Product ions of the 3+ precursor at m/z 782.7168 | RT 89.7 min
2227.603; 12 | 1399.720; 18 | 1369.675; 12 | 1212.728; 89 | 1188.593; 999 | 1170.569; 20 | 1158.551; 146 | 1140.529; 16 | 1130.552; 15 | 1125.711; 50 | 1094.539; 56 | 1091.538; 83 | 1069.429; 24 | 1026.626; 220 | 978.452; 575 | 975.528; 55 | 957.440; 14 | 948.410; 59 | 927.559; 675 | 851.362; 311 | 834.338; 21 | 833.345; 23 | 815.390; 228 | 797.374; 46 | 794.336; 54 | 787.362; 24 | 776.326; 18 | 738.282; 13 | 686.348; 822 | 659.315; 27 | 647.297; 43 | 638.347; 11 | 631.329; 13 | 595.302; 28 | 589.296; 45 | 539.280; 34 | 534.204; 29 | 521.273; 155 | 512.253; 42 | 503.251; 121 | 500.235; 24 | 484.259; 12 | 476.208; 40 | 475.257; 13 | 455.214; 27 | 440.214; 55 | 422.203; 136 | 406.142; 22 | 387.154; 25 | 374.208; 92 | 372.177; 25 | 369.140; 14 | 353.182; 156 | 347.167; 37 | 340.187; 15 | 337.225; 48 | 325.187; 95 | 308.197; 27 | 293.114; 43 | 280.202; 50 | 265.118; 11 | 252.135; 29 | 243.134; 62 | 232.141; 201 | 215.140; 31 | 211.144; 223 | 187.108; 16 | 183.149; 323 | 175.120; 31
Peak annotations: 175.120 -> y1 +R, 232.141 -> y2 +G, 347.167 -> y3 +D, 476.208 -> y4 +E, 589.296 -> y5 +L, 686.348 -> y6 +P, 815.390 -> y7 +E, 978.452 -> y8 +Y, 1091.538 -> y9 +L, 1188.593 -> y10 +P, 243.134 -> b2 +IE, 372.177 -> b3 +E, 500.235 -> b4 +Q, 647.297 -> b5 +F, 794.336 -> b6 +M[+15.9949], 851.362 -> b7 +G, 948.410 -> b8 +P, 1158.551 -> b10 +PI, 797.374 -> y7-H2O, 1170.569 -> y10-H2O, 776.326 -> b6-H2O, 787.362 -> b7-CH4SO, 833.345 -> b7-H2O, 834.338 -> b7-NH3, 1140.529 -> b10-H2O, 215.140 -> a2, 1130.552 -> a10, 183.149 -> PI-CO internal, 211.144 -> PI internal, 252.135 -> GPP internal, 265.118 -> YE-CO internal, 293.114 -> YE internal, 308.197 -> PPI internal, 340.187 -> EPL internal, 369.140 -> EEQ-H2O internal, 374.208 -> PLY internal, 387.154 -> EEQ internal, 455.214 -> PLED internal, 503.251 -> PLYE internal
Interpretation: IEEQFM[+15.9949]GPPIPLYEPLEDGR (very strong, 99%)
Elemental formula: C106H160N24O34S
Calculated monoisotopic mass: 2345.1249 Da
Explained intensity: 69%
Bond coverage: 17 of 19
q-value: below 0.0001
Protein: Rab GDP dissociation inhibitor (SMACR_01701, A0A8S9A132)
Location: 397-416
Protein's organism: Sordaria macrospora
Precursor neutral mass: 2345.129 Da
Order not shown by the fragments: I1-E2, P9-I10

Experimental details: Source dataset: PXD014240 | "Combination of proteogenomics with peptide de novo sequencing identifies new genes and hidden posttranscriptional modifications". Species sampled: Sordaria macrospora. Conditions of this sample: strain: R19027 (wild type); genotype: wild type; genome: PRJNA391581; material: mycelium; time: 7 days; medium: BMM liquid medium; method: trypsin digestion, pH 8. Peptides were generated by digestion with trypsin.